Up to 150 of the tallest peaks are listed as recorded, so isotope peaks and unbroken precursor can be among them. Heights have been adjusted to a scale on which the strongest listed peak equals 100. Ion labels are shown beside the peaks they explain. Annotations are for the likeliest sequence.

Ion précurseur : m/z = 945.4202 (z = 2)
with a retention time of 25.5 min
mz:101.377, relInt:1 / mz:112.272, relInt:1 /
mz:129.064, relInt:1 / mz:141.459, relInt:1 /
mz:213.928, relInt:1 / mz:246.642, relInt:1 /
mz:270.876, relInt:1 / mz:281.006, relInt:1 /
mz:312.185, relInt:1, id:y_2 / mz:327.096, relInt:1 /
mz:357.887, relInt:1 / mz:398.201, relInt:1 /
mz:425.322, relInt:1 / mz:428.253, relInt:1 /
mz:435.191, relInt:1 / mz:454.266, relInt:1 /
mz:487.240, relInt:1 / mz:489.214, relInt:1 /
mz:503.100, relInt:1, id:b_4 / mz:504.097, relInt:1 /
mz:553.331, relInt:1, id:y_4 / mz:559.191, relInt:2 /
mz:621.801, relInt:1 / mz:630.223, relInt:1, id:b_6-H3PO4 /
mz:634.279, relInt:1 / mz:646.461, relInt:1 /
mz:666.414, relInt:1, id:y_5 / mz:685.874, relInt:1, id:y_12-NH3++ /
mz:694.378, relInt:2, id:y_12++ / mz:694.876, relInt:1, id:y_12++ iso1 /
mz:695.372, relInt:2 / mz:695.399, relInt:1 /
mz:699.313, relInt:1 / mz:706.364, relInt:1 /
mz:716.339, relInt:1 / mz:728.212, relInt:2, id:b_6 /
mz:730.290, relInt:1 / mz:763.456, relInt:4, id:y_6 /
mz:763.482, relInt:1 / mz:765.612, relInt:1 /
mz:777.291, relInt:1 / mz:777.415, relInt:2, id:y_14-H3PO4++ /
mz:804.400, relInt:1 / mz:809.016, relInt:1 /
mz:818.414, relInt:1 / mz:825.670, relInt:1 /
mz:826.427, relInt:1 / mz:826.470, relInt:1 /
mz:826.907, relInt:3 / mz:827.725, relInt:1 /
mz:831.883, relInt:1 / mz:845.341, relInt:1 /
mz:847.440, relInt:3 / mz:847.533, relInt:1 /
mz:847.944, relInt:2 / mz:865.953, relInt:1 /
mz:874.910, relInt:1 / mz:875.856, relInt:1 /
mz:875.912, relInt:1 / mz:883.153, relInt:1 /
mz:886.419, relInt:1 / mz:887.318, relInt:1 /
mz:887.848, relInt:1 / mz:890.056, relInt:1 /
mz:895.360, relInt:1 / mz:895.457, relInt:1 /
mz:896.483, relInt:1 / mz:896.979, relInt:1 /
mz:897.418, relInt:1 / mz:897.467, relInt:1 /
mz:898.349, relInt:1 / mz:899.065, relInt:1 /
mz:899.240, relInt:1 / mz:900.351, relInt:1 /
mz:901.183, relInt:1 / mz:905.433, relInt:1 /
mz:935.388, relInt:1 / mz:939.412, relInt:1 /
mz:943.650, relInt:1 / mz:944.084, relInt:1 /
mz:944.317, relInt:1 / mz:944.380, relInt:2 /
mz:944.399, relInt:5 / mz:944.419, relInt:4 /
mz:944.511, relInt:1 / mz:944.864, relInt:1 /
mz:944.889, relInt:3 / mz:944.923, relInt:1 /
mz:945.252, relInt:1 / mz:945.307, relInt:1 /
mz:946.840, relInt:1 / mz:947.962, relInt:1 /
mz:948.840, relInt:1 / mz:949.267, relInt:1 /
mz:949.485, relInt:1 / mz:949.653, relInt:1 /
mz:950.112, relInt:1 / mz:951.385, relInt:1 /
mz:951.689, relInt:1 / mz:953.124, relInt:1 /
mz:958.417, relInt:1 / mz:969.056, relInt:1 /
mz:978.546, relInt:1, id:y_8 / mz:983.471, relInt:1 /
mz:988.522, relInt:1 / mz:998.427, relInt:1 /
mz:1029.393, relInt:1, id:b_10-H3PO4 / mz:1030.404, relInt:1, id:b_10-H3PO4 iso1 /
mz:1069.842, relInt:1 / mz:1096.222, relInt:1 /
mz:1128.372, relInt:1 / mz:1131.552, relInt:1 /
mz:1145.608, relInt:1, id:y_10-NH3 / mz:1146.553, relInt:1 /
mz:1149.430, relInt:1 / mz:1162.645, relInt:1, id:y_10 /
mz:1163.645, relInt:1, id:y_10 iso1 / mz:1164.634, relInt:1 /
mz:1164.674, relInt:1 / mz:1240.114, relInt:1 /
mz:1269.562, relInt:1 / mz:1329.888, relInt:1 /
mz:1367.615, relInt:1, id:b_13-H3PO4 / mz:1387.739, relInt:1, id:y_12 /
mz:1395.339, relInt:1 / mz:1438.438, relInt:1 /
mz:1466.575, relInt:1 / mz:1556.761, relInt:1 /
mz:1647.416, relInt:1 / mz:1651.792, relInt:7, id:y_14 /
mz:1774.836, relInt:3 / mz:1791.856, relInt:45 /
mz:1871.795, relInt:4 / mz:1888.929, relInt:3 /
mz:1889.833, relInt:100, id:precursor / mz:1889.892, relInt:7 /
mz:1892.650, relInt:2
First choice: AS[Phospho]PS[Phospho]PQPSSQPLQIHR
How sure: high
Modifications: phosphorylation on S2 and phosphorylation on S4; Formula: C74H122N24O30P2; Calculated mass: 1888.8234 Da; Precursor error: +1.3 ppm; Share of listed intensity explained: 48%; Backbone bonds with an ion: 8 of 15; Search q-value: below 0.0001; Protein match: Echinoderm microtubule-associated protein-like 4 (EML4, Q9HC35); Position in protein: 143-158; Organism: Homo sapiens; Precursor neutral mass: 1888.826 Da; Residues whose order the peaks leave open: A1-S2, P3-S4, P5-Q6, P7-S8, S9-Q10, Q13-I14, H15-R16

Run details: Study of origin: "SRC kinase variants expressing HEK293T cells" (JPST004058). The sample was obtained from Homo sapiens. The peptides come from proteins digested with trypsin.